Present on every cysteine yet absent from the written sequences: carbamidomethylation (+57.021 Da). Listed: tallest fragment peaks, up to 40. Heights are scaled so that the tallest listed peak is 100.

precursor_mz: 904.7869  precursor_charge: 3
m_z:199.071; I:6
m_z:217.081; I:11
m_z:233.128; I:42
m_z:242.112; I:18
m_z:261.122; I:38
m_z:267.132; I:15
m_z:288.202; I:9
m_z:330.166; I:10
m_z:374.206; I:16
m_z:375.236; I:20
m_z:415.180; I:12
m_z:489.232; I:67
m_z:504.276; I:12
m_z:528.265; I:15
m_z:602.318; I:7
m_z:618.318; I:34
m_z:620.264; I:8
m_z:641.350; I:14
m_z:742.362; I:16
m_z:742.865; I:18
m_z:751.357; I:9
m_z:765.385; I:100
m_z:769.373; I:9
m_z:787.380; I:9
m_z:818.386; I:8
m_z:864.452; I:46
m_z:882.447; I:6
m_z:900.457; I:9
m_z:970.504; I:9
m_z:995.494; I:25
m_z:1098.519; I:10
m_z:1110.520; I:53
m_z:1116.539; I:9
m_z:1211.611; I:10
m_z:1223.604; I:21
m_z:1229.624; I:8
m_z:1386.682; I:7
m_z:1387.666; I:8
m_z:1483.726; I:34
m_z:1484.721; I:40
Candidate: GTTPTSEIISELPYLDMVFNESLR [almost certain]
Modified residues: none
Formula: C120H190N28O41S
Bond coverage: 13 of 23
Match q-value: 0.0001
Protein match: Cytochrome P450 (TRIADDRAFT_13672, B3RRV5)
Protein positions: 312-335
Measured neutral mass: 2711.339 Da
Annotated peaks:
288.202: y2
375.236: y3
504.276: y4
618.318: y5
765.385: y6
864.452: y7
995.494: y8
1110.520: y9
1223.604: y10
1483.726: y12
742.362: y12++
787.380: b8
900.457: b9
1116.539: b11
1229.624: b12
242.112: b3-H2O
769.373: b8-H2O
882.447: b9-H2O
1098.519: b11-H2O
1211.611: b12-H2O
199.071: int. SE-H2O
217.081: int. SE
233.128: int. PY-CO
261.122: int. PY
330.166: int. SEI
374.206: int. LPY
415.180: int. PTSE
489.232: int. PYLD
528.265: int. PTSEI
641.350: int. PTSEII
742.865: y12++ 13C
1484.721: y12 13C

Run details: Source species: Trichoplax sp. H2. Protein digestion was performed with trypsin. For these measurements the instrument was Q Exactive and fragmentation was done by HCD.